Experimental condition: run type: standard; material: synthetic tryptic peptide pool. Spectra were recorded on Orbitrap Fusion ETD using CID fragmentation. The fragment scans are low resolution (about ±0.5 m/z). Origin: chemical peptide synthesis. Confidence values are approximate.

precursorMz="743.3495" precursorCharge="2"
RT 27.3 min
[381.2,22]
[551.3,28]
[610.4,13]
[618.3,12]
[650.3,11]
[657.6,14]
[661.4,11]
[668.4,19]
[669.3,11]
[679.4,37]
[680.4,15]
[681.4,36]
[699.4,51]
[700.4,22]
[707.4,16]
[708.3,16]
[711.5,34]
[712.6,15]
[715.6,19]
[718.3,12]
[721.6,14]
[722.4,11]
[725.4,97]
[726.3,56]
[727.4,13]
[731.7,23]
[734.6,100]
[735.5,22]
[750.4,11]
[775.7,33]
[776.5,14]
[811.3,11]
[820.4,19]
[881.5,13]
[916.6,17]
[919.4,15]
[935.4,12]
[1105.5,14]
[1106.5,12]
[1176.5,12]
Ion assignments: 734.6 (prec-H2O^2) | 679.4 (y(6)) | 551.3 (y(5)) | 381.2 (y(3)) | 708.3 (a(7) or y(13)^2) | 680.4 (y(6) M+1) | 1105.5 (b(11)) | 657.6 (y(12)^2) | 881.5 (y(8)) | 1106.5 (b(11) M+1) | 718.3 (b(7)-H2O) | 1176.5 (b(12)) | 935.4 (b(9)) | 661.4 (y(6)-H2O) | 750.4 (y(7))
Likeliest peptide: ATESSEMAQGLAYK [99%]
Modifications: none; Formula: C62H100N16O24S; Mass error: +1.8 ppm; Matched intensity: 35%; Bonds covered: 7 of 13; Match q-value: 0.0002; Precursor neutral mass: 1484.684 Da; Cleavage: one end was not made by the enzyme; Order not shown by the fragments: A1-T2, E3-E6, G10-L11, Y13-K14